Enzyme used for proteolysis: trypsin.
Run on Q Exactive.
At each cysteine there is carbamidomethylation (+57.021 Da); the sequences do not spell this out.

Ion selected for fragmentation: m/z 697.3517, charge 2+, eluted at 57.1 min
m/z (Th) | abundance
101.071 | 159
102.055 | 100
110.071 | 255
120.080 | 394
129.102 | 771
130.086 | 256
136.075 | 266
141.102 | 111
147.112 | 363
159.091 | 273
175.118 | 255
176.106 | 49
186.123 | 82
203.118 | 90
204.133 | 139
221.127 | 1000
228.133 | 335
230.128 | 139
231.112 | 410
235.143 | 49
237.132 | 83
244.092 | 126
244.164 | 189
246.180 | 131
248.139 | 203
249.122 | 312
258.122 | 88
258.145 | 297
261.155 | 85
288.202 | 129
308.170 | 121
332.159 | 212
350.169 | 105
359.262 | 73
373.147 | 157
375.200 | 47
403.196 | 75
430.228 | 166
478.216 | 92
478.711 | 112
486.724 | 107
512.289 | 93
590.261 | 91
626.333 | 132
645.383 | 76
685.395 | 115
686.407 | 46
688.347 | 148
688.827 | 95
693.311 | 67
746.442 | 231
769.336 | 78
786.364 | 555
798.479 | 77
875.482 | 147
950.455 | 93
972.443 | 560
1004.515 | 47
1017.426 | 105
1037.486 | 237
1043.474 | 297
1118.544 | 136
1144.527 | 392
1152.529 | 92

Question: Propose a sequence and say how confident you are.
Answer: QFNEETSAQLVK
Match confidence: firm, 99%

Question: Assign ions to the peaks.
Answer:
| m/z | ion |
|---|---|
| 101.071 | a1 |
| 102.055 | imm E |
| 120.080 | imm F |
| 129.102 | y1-H2O |
| 130.086 | y1-NH3 |
| 147.112 | y1 |
| 246.180 | y2 |
| 248.139 | a2 |
| 258.122 | b2-H2O |
| 359.262 | y3 |
| 373.147 | b3-NH3 |
| 645.383 | y6 |
| 688.347 | precursor-H2O(2+) |
| 688.827 | precursor-NH3(2+) |
| 746.442 | y7 |
| 875.482 | y8 |
| 1004.515 | y9 |
| 1017.426 | b9-H2O |
Probably mixed in: TFTAWCNSHLR, 2+, precursor 696.82. Ions: y1 175.118, b2 249.122, y2 288.202, b3 350.169, y4 512.289, y5 626.333, y6 786.364, y7 972.443, y8 1043.474, y9 1144.527